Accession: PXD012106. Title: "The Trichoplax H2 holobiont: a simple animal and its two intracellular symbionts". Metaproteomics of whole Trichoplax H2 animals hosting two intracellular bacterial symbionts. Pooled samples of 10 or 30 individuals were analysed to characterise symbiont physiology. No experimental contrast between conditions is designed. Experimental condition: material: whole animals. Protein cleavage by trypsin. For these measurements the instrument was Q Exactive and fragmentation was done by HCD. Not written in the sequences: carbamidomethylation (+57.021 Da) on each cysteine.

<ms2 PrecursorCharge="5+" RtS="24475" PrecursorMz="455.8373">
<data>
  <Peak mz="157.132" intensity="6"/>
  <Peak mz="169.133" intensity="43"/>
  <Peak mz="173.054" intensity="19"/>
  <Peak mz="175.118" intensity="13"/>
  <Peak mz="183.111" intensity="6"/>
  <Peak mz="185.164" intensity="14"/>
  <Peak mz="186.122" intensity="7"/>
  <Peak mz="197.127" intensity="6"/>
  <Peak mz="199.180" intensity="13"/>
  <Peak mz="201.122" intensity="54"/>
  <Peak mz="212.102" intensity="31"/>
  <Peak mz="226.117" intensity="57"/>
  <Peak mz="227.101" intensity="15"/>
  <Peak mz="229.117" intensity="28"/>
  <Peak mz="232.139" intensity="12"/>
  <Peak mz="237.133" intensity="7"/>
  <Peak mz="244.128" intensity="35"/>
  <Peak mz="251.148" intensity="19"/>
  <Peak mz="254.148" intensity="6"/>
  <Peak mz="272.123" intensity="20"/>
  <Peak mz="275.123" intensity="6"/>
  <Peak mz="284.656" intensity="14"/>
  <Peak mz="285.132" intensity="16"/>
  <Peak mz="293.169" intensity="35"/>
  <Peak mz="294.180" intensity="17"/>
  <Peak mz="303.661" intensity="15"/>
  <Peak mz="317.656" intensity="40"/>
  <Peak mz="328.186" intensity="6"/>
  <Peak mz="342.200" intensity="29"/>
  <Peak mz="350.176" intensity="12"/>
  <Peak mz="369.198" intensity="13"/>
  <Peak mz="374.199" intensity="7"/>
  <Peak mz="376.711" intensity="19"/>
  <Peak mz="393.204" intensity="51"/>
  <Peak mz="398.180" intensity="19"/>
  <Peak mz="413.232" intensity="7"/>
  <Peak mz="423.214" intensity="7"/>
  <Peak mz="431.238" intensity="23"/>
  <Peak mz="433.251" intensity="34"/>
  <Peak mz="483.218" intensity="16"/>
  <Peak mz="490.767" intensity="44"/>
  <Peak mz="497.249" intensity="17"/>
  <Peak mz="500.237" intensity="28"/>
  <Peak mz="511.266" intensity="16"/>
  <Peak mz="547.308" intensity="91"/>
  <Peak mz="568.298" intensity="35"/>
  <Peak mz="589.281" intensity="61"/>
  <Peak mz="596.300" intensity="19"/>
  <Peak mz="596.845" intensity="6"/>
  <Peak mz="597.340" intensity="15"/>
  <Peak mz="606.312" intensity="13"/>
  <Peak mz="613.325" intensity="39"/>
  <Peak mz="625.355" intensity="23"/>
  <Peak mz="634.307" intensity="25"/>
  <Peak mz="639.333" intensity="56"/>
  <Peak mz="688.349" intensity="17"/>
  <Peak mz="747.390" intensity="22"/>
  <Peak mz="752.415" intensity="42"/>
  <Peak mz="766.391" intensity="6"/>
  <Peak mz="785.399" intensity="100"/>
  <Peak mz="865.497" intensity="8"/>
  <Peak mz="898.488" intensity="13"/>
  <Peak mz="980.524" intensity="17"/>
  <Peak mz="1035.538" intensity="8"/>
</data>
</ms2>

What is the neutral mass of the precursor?
Take the m/z, subtract 1.00728, multiply what remains by 5, and you get 2274.150 Da.

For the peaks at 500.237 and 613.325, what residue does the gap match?
A gap of 113.088 fits leucine or isoleucine (L/I), residue mass 113.084.

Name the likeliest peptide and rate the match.
GKENALMPNWVHLPVGYHGR (0.99)

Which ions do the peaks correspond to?
y7 at 785.399, y5 at 589.281, y7^2 at 393.204, b6 at 613.325, b5 at 500.237, PNWVH internal at 634.307, PNWVHL internal at 747.390, PNW internal at 398.180, b6-NH3 at 596.300, y6 at 688.349, PNWV internal at 497.249, b5-NH3 at 483.218, y13^3 at 511.266, y8 at 898.488, y3 at 369.198, y1 at 175.118, y2 at 232.139, y9 at 1035.538, b2 at 186.122, WVH internal at 423.214, y13^2 at 766.391, PVG internal at 254.148

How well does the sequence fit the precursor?
Theory gives m/z 455.8369; the error is then +0.9 ppm.